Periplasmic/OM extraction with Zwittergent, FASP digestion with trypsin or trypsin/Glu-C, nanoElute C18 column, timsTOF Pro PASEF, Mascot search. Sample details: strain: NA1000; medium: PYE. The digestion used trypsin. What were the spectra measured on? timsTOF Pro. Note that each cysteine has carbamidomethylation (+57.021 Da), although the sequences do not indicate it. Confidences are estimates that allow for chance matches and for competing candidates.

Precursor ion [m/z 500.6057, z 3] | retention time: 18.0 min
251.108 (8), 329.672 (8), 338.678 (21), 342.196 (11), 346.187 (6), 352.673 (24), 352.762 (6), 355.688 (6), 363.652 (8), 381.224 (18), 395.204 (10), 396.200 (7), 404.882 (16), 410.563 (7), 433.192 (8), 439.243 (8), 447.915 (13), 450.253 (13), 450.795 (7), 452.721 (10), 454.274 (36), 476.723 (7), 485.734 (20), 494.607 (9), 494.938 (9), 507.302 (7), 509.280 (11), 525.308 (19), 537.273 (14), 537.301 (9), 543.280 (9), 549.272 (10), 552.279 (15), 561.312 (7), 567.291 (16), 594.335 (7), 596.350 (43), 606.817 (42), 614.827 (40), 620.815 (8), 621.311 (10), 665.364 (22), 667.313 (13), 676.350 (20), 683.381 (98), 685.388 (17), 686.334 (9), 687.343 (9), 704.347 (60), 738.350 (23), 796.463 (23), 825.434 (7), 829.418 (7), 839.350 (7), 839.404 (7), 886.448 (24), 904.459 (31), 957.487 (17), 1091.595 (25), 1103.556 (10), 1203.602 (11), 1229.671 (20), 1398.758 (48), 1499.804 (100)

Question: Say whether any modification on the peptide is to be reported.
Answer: The answer is no.

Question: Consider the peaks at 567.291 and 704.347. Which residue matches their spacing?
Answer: The match is histidine (H): gap 137.056, residue mass 137.059.

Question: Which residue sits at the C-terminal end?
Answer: Lysine [K].

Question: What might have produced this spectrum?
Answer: TGLHTGHLSAAGHLK
Probability correct: 99%
Competing matches: none

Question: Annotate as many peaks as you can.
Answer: 342.196 is y7++; 352.673 is b7++; 395.204 is int. GHLS; 433.192 is int. HTGH; 447.915 is y13+++; 454.274 is y4; 494.607 is p-H2O+++; 494.938 is p-NH3+++; 525.308 is y5; 537.301 is y11-H2O++; 543.280 is b12-H2O++; 549.272 is b6-H2O; 552.279 is b12++; 567.291 is b6; 596.350 is y6; 614.827 is y12++; 620.815 is b13++; 621.311 is b13++ isotope; 665.364 is y7-H2O; 676.350 is a7; 683.381 is y7; 686.334 is b7-H2O; 704.347 is b7; 796.463 is y8; 886.448 is b9-H2O; 904.459 is b9; 957.487 is b10-H2O; 1091.595 is y11; 1103.556 is b12; 1398.758 is y14; 1499.804 is p